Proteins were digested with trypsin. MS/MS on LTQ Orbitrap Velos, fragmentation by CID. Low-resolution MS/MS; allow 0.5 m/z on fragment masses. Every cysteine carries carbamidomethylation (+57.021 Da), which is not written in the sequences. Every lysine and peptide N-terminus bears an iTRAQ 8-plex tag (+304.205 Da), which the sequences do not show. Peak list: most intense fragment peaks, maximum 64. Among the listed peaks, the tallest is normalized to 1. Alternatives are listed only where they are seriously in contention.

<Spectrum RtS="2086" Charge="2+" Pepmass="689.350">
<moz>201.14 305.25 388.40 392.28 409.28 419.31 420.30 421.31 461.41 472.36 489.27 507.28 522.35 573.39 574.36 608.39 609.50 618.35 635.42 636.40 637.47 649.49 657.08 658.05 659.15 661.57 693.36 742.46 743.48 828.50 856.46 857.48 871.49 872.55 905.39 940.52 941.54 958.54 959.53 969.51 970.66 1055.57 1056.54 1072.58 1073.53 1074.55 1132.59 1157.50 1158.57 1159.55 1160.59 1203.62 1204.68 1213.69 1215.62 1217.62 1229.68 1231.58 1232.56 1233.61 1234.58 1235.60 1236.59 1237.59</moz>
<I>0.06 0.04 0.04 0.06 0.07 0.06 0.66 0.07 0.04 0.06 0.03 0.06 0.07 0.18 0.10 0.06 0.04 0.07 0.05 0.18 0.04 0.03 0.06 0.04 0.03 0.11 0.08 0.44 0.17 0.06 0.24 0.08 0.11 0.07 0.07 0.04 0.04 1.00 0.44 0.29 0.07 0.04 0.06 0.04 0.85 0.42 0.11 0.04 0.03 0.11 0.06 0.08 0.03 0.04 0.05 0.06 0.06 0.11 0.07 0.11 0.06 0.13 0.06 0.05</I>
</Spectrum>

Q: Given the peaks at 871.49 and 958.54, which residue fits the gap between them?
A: The gap comes to 87.05. The residue that fits is serine (S), residue mass 87.03.

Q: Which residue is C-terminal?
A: That is arginine (R).

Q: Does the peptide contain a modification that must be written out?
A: No.

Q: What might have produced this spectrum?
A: DSEGYIYAR
Confidence in the match: 0.99

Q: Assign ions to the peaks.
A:
y(3)	409.28
y(4)	522.35
y(6)	742.46
y(7)	871.49
y(8)	958.54
b(1)	420.30
b(2)	507.28
b(3)	636.40
b(4)	693.36
b(5)	856.46
b(6)	969.51
b(7)	1132.59
b(8)	1203.62
y(8)-18	940.52
b(2)-18	489.27
b(3)-18	618.35
a(3)	608.39
a(5)	828.50
b(1) isotope	421.31
b(3) isotope	637.47
y(6) isotope	743.48
b(5) isotope	857.48
y(7) isotope	872.55
y(8) isotope	959.53
b(6) isotope	970.66
b(8) isotope	1204.68

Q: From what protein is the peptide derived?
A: Aminoacylase-1A (Acy1a, Q6AYS7, Rattus norvegicus), residues 101 to 109 (not unique: other genes encoding it, 2).